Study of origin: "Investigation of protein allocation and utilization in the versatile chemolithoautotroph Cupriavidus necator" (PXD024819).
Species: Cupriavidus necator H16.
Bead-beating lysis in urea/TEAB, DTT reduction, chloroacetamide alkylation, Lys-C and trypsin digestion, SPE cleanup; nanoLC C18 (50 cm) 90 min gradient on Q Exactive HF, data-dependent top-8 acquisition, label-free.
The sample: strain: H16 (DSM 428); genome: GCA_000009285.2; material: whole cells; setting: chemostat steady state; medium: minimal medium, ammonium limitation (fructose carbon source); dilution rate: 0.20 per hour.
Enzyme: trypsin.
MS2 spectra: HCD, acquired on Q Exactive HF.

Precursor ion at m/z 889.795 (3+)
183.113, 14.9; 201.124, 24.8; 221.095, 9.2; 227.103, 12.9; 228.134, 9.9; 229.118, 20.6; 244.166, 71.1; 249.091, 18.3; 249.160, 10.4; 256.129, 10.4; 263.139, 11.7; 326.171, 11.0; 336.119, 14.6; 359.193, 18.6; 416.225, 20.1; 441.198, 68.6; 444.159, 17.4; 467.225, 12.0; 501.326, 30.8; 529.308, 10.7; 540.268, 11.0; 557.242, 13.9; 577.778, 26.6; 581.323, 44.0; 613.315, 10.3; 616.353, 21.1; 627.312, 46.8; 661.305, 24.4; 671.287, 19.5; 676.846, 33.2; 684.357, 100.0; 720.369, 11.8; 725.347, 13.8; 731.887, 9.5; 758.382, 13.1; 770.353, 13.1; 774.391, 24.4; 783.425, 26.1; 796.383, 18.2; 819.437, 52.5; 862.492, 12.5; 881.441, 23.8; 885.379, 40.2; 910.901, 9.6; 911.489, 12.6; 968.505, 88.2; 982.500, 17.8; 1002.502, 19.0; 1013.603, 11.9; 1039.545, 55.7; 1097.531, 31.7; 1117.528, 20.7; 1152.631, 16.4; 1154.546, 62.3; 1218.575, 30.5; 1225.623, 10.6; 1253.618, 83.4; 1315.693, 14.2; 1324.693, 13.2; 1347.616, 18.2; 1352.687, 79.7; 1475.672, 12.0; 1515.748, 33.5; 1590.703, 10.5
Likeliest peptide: RLSEYAVYN[Deamidated]GVVYLAGQVPEVDPK
Reliability: 0.99
Share of listed intensity explained: 66%
Backbone bonds with an ion: 15 of 23
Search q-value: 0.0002
Ion assignments: 183.113 = int LS-18, 201.124 = int LS, 227.103 = int PE, 228.134 = int QV, 229.118 = int EV, 244.166 = y(2), 263.139 = int VY, 326.171 = int VPE, 336.119 = int YN[Deamidated]G, 359.193 = y(3), 441.198 = int PEVD, 577.778 = b(10)^2+, 627.312 = b(11)^2+, 676.846 = b(12)^2+, 684.357 = y(6), 720.369 = b(6), 758.382 = b(13)^2+, 783.425 = y(7), 819.437 = b(7), 911.489 = y(8), 968.505 = y(9), 982.500 = b(8), 1039.545 = y(10), 1097.531 = b(9), 1152.631 = y(11), 1154.546 = b(10), 1225.623 = a(11), 1253.618 = b(11), 1315.693 = y(12), 1324.693 = a(12), 1352.687 = b(12), 1515.748 = b(13)